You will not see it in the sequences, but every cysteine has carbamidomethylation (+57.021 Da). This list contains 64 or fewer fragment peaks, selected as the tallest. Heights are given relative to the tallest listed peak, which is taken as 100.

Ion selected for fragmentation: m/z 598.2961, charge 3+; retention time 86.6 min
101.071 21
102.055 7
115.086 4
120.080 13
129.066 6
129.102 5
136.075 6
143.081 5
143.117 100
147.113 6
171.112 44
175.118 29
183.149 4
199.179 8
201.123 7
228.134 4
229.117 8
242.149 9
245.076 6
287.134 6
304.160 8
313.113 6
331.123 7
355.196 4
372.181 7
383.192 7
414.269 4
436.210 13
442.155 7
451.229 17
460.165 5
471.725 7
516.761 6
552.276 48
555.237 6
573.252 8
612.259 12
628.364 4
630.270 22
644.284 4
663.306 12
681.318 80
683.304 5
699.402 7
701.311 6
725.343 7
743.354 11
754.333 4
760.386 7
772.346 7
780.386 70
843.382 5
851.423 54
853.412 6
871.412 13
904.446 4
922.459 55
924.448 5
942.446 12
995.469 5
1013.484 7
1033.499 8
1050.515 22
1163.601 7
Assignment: AVGGTDELQAAVETFER
Confidence: near certain, 99%
PTMs: none; Formula: C76H121N21O29; Theoretical neutral mass: 1791.8639 Da; Precursor mass error: +1.4 ppm; Matched intensity: 82%; Bonds covered: 12 of 16; Source protein: Uncharacterized protein (Mp_4g04330, A0AAF6B699); Protein positions: 40-56; Protein's organism: Marchantia polymorpha; Order taken from the database: A1-V2, G4-E7
Annotation: 175.118 y1, 304.160 y2, 451.229 y3, 552.276 y4, 681.318 y5, 780.386 y6, 851.423 y7, 922.459 y8, 1050.515 y9, 1163.601 y10, 171.112 b2, 228.134 b3, 630.270 b7, 743.354 b8, 871.412 b9, 942.446 b10, 1013.484 b11, 287.134 y2-NH3, 663.306 y5-H2O, 904.446 y8-H2O, 1033.499 y9-NH3, 516.761 y9-H2O++, 612.259 b7-H2O, 725.343 b8-H2O, 995.469 b11-H2O, 143.117 a2, 115.086 internal-AA-CO, 143.081 internal-AA, 201.123 internal-VE-CO, 229.117 internal-VE, 242.149 internal-LQ, 245.076 internal-DE, 331.123 internal-GGTD, 101.071 imm Q, 102.055 imm E, 120.080 imm F

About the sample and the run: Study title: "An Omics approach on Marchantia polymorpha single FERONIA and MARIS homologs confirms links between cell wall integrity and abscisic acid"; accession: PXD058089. The sample under study is from Marchantia polymorpha. Experimental condition: run type: fraction series; material: thallus with rhizoids; pooled conditions: Tak-1, Tak-2, Mpfer-1, Mpmri-1; extract: strong cation exchange fractionation; fraction: SCX fraction 6. Protein digestion was performed with trypsin. Instrument: Q Exactive Plus, HCD.